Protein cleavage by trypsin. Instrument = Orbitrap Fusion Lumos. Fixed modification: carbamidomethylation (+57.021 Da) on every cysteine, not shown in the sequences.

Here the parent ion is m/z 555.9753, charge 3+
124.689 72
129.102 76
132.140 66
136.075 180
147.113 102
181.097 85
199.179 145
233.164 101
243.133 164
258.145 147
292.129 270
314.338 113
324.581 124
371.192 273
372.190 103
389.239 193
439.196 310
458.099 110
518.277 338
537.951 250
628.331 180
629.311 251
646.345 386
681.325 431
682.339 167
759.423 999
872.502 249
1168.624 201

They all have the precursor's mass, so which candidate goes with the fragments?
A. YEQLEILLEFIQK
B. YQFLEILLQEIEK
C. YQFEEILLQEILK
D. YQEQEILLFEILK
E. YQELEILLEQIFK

The answer is B, YQFLEILLQEIEK. Counting the matched b and y ions gives 1 for A, 9 for B, 3 for C, 2 for D and 2 for E.

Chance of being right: 0.99
Fragment ions:
  129.102 y1-H2O
  136.075 immonium Y
  147.113 y1
  243.133 int(LE)
  258.145 y2-H2O
  292.129 b2
  371.192 int(LQE)
  389.239 y3
  439.196 b3
  518.277 y4
  628.331 y5-H2O
  629.311 y5-NH3
  646.345 y5
  681.325 b5
  759.423 y6
  872.502 y7